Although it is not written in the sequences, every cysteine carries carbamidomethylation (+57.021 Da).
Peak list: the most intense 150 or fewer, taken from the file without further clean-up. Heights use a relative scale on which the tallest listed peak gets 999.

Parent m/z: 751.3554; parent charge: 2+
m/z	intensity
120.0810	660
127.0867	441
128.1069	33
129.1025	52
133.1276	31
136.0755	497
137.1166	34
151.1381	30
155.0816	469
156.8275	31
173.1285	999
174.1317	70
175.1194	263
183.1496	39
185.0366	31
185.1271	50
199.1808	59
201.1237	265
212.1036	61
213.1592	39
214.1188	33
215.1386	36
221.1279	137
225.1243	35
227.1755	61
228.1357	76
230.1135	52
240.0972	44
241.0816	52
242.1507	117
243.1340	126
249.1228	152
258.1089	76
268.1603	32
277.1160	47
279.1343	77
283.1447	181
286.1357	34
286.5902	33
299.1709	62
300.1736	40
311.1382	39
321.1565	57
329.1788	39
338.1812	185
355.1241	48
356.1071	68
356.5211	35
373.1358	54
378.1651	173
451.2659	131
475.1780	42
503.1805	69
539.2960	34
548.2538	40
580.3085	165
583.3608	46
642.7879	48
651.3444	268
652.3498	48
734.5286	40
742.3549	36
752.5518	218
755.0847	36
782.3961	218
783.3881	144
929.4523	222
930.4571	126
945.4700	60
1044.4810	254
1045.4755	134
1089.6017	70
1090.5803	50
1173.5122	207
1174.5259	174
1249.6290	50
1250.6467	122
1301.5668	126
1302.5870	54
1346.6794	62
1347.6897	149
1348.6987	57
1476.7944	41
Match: SIQEDFMAELYR, 0.99
Modifications: none | Molecular formula: C66H100N16O22S | Calculated mass: 1500.6919 Da | Explained intensity: 58% | Cleavages seen: 10 of 11
Labelled peaks:
175.12,y1+
338.18,y2+
451.27,y3+
580.31,y4+
651.34,y5+
782.40,y6+
929.45,y7+
1044.48,y8+
1173.51,y9+
1301.57,y10+
201.12,b2+
329.18,b3+
321.16,y2-NH3+
642.79,y10-NH3++
173.13,a2+
742.35,prec-H2O++
215.14,EL-CO internal
225.12,EL-H2O internal
230.11,QE-CO internal
240.10,QE-H2O internal
242.15,IQ internal
243.13,EL internal
258.11,QE internal
355.12,QED-H2O internal
373.14,QED internal
120.08,immonium F
136.08,immonium Y
174.13,a2+ 13C
652.35,y5+ 13C
930.46,y7+ 13C
1045.48,y8+ 13C
1174.53,y9+ 13C

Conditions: In terms of species, the sample is from Homo sapiens. The peptide ions were fragmented by HCD.